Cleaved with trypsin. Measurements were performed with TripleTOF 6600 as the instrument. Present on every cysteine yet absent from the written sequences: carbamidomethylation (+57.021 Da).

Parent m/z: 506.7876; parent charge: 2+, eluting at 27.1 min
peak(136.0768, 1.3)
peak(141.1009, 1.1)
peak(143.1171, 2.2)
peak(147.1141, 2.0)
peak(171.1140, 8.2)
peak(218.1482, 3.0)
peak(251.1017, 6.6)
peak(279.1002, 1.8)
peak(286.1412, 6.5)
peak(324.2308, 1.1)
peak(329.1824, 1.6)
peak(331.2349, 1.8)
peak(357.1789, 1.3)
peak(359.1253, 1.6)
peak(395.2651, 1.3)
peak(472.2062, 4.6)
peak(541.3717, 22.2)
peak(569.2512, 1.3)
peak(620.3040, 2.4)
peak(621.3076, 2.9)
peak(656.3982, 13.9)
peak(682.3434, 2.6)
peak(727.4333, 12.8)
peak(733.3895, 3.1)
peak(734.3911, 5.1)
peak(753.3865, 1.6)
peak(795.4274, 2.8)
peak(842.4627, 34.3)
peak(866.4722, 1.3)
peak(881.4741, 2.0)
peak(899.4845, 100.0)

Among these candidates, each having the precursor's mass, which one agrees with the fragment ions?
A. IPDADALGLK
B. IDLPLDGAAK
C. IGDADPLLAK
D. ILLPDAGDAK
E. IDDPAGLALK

Best fit: C

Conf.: near certain, 99%
Ions assigned:
- a2, 143.1171
- y1, 147.1141
- b2, 171.1140
- y2, 218.1482
- b3, 286.1412
- int(PLL), 324.2308
- a4, 329.1824
- y3, 331.2349
- b4, 357.1789
- int(PLLA), 395.2651
- b5, 472.2062
- y5, 541.3717
- b6, 569.2512
- y6, 656.3982
- b7, 682.3434
- y7, 727.4333
- b8, 795.4274
- y8, 842.4627
- b9, 866.4722
- y9-H2O, 881.4741
- y9, 899.4845